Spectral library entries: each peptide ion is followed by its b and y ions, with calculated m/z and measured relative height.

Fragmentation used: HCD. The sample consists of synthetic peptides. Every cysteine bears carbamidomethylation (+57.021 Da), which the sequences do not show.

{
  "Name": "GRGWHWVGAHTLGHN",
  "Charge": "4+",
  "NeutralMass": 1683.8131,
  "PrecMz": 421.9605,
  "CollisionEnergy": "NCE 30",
  "mzs": [133.06,270.12,297.65,327.14,339.67,382.19,390.69,403.70,410.20,415.87,440.22,440.23,453.23,457.23,468.73,504.25,541.27,546.27,572.78,594.29,614.80,623.30,678.33,708.36,806.39,1007.50],
  "intensities": [76,21,47,32,10,16,46,21,10,7,43,43,27,15,59,39,32,10,16,100,7,12,7,10,20,9],
  "ion": ["y1","y2","b5^2","y3","y6^2","b10^3","b6^2","y8^2","y11^3","b11^3","b7^2","y4","y9^2","b4","b8^2","b9^2","y5","y10^2","b10^2","b5","y11^2","b11^2","y6","b13^2","y8","b9"]
}

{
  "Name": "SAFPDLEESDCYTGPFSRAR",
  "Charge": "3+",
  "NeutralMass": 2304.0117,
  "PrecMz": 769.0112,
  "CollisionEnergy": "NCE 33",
  "mzs": [159.08,175.12,246.16,306.14,403.20,527.78,607.79,631.31,665.30,708.82,773.34,837.86,894.40,951.92,1000.44,1073.98,1214.57],
  "intensities": [26,10,3,7,2,2,32,2,5,22,31,35,52,43,100,5,4],
  "ion": ["b2","y1","y2","b3","b4","y9^2","y10^2","b6","y11^2","y12^2","y13^2","y14^2","y15^2","y16^2","y17^2","y18^2","y10"]
}

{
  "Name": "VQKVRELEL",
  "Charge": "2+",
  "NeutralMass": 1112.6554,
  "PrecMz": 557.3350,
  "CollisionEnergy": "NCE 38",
  "mzs": [132.10,228.13,261.14,356.23,370.72,443.77,455.30,659.37,740.44,758.44,853.53,886.54,982.57,1014.59],
  "intensities": [15,16,1,2,2,3,2,17,7,40,3,100,5,15],
  "ion": ["y1","b2","y2","b3","b6^2","y7^2","b4","y5","b6","y6","b7","y7","b8","y8"]
}

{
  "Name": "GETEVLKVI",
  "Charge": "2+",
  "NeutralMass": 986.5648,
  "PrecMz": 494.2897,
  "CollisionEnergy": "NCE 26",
  "mzs": [132.10,187.07,231.17,288.12,359.27,379.21,401.26,417.16,428.74,472.35,516.23,571.42,629.31,700.46,757.41,801.51,856.48],
  "intensities": [81,75,48,30,48,6,54,17,7,54,26,71,41,42,20,63,100],
  "ion": ["y1","b2","y2","b3","y3","b7^2","y7^2","b4","b8^2","y4","b5","y5","b6","y6","b7","y7","b8"]
}

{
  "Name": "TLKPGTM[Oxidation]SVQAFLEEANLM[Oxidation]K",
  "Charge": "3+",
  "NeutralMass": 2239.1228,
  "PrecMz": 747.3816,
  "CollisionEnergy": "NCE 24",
  "mzs": [147.11,215.14,294.15,343.23,407.23,416.72,425.70,466.25,482.24,521.28,530.28,555.78,565.80,591.30,592.31,598.36,639.33,655.33,695.87,704.86,721.35,745.39,760.39,824.92,850.40,860.43,917.46,931.49,949.46,963.48,974.00,1013.50,1047.52,1059.55,1110.55,1130.59,1181.59,1277.66,1309.65,1390.74],
  "intensities": [11,16,14,11,8,5,2,5,15,28,14,11,22,2,27,2,14,10,9,2,43,5,8,6,100,4,11,19,31,68,8,21,2,10,47,20,37,14,25,3],
  "ion": ["y1","b2","y2","b3","y3","b8^2","y7^2","b9^2","y8^2","y4","b10^2","y9^2","b11^2","y10^2","y5","b6","b12^2","y11^2","b13^2","y12^2","y6","b7","b14^2","b15^2","y7","b16^2","b17^2","b9","y17^2","y8","b18^2","y18^2","b19^2","b10","y9","b11","y10","b12","y11","b13"]
}

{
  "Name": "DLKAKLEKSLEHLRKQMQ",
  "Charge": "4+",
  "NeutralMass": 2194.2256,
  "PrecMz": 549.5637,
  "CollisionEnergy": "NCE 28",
  "mzs": [147.08,229.12,278.12,428.25,463.79,470.76,535.28,613.68,635.34,656.38,683.73,690.37,699.39],
  "intensities": [100,26,4,5,10,7,33,20,20,57,29,6,10],
  "ion": ["y1","b2","y2","b4","b8^2","y7^2","y8^2","y15^3","y10^2","y16^3","b17^3","y5","y11^2"]
}

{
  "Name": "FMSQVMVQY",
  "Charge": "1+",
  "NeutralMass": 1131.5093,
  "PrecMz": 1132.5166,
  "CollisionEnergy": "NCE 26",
  "mzs": [279.12,310.14,366.15,409.21,494.21,540.25,593.28,639.32,724.32,767.38,823.38,854.41,951.44],
  "intensities": [18,20,6,9,36,15,98,13,100,4,80,3,32],
  "ion": ["b2","y2","b3","y3","b4","y4","b5","y5","b6","y6","b7","y7","b8"]
}

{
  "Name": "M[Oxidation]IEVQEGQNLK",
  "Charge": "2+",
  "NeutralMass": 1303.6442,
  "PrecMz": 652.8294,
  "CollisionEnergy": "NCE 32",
  "mzs": [147.11,260.20,261.13,374.24,390.17,408.71,458.25,489.24,559.32,579.31,617.30,688.36,746.34,816.42,915.49,1044.53,1157.62],
  "intensities": [12,8,94,19,92,2,2,14,44,2,4,50,2,56,75,100,9],
  "ion": ["y1","y2","b2","y3","b3","y7^2","y8^2","b4","y5","y10^2","b5","y6","b6","y7","y8","y9","y10"]
}

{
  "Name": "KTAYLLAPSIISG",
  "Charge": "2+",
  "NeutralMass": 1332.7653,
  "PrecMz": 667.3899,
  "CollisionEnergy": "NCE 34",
  "mzs": [163.07,230.15,276.16,301.19,345.71,381.23,389.24,429.76,473.27,476.27,529.82,573.32,577.33,629.87,644.36,690.42,761.46,858.51,945.54,1058.62,1171.71],
  "intensities": [72,2,17,4,2,6,1,4,4,1,1,13,20,1,6,41,100,3,52,77,9],
  "ion": ["y2","b2","y3","b3","b6^2","b7^2","y4","b8^2","b9^2","y5","b10^2","y6","b5","b12^2","y7","b6","b7","b8","b9","b10","b11"]
}

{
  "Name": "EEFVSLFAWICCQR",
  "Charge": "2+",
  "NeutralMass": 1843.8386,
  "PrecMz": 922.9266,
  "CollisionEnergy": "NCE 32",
  "mzs": [175.12,259.09,303.18,406.16,463.21,505.23,592.26,623.24,705.35,736.32,852.41,922.40,993.44,1109.53,1140.51,1253.59,1340.62,1439.69,1586.76],
  "intensities": [8,47,5,38,11,6,4,45,4,44,2,91,90,1,100,27,66,11,2],
  "ion": ["y1","b2","y2","b3","y3","b4","b5","y4","b6","y5","b7","y6","y7","b9","y8","y9","y10","y11","y12"]
}

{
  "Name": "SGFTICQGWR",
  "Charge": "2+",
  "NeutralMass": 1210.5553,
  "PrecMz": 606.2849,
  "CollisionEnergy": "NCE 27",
  "mzs": [145.06,175.12,292.13,353.66,361.20,393.18,410.20,418.22,460.72,506.26,534.26,546.28,562.77,666.29,706.31,794.35,819.39,851.37,920.44,1037.45,1067.51,1124.53],
  "intensities": [3,8,19,3,6,21,5,17,8,5,15,18,1,1,100,1,49,1,56,1,3,1],
  "ion": ["b2","y1","b3","y5^2","y2","b4","y6^2","y3","y7^2","b5","y8^2","y4","y9^2","b6","y5","b7","y6","b8","y7","b9","y8","y9"]
}

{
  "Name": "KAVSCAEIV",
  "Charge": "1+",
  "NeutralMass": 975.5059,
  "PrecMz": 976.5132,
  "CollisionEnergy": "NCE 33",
  "mzs": [200.14,231.17,299.21,386.24,546.27,617.31,746.35,859.43],
  "intensities": [7,3,30,16,28,38,100,68],
  "ion": ["b2","y2","b3","b4","b5","b6","b7","b8"]
}

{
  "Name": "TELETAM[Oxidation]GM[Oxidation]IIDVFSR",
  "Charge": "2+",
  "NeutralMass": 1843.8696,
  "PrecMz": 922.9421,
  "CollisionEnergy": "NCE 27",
  "mzs": [175.12,231.10,262.15,344.18,409.22,473.22,508.29,574.27,600.79,623.31,636.31,645.31,686.83,736.40,751.35,792.34,807.90,849.48,872.42,996.40,996.52,1053.54,1109.49,1200.58,1222.57,1271.61,1337.60,1372.66,1436.66,1501.70,1583.73,1614.79],
  "intensities": [13,93,42,62,100,35,42,16,12,90,11,20,26,57,12,13,39,38,1,6,11,86,11,65,9,56,6,63,6,21,2,5],
  "ion": ["y1","b2","y2","b3","y3","b4","y4","b5","y10^2","y5","y11^2","b6","y12^2","y6","y13^2","b7","y14^2","y7","y15^2","b9","y8","y9","b10","y10","b11","y11","b12","y12","b13","y13","b14","y14"]
}